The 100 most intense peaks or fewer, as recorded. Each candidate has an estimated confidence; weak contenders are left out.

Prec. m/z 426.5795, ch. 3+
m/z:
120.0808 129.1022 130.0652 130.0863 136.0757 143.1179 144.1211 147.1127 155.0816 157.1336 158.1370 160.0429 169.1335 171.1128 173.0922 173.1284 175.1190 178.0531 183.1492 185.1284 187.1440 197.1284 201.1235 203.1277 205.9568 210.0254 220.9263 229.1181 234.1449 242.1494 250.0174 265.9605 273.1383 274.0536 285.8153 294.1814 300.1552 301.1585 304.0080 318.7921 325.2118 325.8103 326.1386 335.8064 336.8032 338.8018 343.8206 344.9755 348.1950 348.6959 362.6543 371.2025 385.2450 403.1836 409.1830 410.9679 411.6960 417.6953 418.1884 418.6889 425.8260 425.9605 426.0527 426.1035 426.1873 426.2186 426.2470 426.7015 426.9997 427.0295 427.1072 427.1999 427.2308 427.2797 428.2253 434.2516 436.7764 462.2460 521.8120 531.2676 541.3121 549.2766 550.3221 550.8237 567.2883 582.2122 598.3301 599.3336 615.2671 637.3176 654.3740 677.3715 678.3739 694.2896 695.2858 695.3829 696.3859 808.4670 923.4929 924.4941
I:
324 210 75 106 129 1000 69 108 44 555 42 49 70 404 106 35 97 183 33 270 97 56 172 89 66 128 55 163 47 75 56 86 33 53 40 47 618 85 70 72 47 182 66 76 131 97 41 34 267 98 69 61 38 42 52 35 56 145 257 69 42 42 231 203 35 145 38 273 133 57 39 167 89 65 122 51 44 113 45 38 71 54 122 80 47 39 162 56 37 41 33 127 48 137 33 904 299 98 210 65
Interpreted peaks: 147.1127 y1 +K, 234.1449 y2 +S, 371.2025 y3 +H, 428.2253 y4 +G, 541.3121 y5 +L, 598.3301 y6 +G, 695.3829 y7 +P, 348.1950 y7²⁺, 808.4670 y8 +L, 923.4929 y9 +D, 462.2460 y9²⁺, 171.1128 b2 +AV, 242.1494 b3 +A, 129.1022 y1-H2O, 130.0863 y1-NH3, 677.3715 y7-H2O, 143.1179 a2, 300.1552 int. AID, 549.2766 int. PGLGHS, 144.1211 a2 iso1, 301.1585 int. AID iso1, 348.6959 y7²⁺ iso1, 599.3336 y6 iso1, 678.3739 y7-H2O iso1, 696.3859 y7 iso1, 924.4941 y9 iso1
Potential peptides:
1. AVAIDLPGLGHSK, high
Chemical formula: C57H96N16O17
Calculated mass: 1276.7139 Da
Source protein: Putative protein-lysine deacylase ABHD14B (ABHD14B, Q96IU4)
Residues: 64-76
Measured neutral mass: 1276.717 Da
Order not fixed by the main ion series: A1-V2

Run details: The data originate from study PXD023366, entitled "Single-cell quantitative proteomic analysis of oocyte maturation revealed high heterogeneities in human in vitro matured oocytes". Source organism: Homo sapiens. Sample conditions: material: oocyte (single cell); time: metaphase II; treatment: in vivo maturation. The proteins were cleaved with trypsin. For these measurements the instrument was Q Exactive HF and fragmentation was done by HCD.